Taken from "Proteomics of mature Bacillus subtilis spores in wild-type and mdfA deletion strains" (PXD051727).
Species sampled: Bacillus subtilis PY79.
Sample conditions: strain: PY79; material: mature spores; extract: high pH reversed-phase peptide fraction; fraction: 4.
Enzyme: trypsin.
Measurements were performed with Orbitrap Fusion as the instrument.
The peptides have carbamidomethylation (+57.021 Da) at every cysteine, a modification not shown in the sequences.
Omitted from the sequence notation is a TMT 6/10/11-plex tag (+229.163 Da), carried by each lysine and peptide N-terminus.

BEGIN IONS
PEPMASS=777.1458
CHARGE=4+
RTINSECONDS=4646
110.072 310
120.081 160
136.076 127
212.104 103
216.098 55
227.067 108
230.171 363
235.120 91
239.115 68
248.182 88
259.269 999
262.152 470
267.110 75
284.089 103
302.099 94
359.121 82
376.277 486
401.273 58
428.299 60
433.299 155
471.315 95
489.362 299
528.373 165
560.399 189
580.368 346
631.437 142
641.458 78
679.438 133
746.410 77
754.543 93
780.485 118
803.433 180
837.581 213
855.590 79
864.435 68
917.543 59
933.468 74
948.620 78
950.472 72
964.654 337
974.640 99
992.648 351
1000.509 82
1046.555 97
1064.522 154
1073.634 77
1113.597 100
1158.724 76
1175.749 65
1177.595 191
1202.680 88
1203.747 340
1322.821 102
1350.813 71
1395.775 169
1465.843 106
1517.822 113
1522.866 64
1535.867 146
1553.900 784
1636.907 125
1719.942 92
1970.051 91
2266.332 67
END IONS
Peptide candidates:
#1 LQM[+15.9949]QGM[+15.9949]NLELYTQFSGQDEAALK 90%
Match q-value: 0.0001; Protein match: Trigger factor (tig, P80698); Location: 324-346; Organism: Bacillus subtilis; Neutral mass: 3104.554 Da
Identified fragments: y1 (376.28), tag ion (230.17), y2 (489.36), b8 (1177.60), y3 (560.40), b5 (803.43), immonium F (120.08), y4 (631.44), immonium Y (136.08), b8-CH4SO (1113.60), b2 (471.32), b7-CH4SO (1000.51), b4 (746.41), b6 (950.47)